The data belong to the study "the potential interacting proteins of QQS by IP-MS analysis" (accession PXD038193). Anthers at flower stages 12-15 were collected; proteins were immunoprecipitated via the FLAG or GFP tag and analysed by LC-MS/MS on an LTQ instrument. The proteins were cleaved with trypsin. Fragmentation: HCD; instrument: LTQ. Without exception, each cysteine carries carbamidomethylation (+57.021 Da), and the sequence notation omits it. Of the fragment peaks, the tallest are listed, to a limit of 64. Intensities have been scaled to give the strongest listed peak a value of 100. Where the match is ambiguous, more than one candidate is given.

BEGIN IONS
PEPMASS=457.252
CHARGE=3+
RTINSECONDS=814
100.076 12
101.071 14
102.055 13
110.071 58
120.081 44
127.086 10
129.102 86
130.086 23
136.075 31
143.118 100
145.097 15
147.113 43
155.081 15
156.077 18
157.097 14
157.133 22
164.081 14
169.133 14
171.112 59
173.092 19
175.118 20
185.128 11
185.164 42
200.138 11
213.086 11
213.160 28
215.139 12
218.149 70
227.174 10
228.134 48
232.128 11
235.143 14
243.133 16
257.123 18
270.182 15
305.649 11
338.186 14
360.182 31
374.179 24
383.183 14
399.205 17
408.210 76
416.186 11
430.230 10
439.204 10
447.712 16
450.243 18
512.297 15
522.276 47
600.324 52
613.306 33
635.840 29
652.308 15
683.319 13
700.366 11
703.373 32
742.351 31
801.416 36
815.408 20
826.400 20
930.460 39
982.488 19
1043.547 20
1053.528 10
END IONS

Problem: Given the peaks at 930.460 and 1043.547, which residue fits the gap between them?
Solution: Peak-to-peak difference 113.087; matches leucine or isoleucine (L/I), residue mass 113.084.

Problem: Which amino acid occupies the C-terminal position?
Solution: Residue: lysine (K).

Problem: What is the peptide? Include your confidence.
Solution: VAGVLETNRPDAK
Match probability: 99%

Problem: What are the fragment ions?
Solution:
- 102.055: Imm-E
- 129.102: y1-H2O+
- 130.086: y1-NH3+
- 143.118: a2+
- 147.113: y1+
- 171.112: b2+
- 200.138: a3+
- 218.149: y2+
- 228.134: b3+
- 270.182: int(GVL)
- 430.230: y4+
- 522.276: y9++
- 600.324: y11++
- 635.840: y12++
- 700.366: y6+
- 801.416: y7+
- 930.460: y8+
- 1043.547: y9+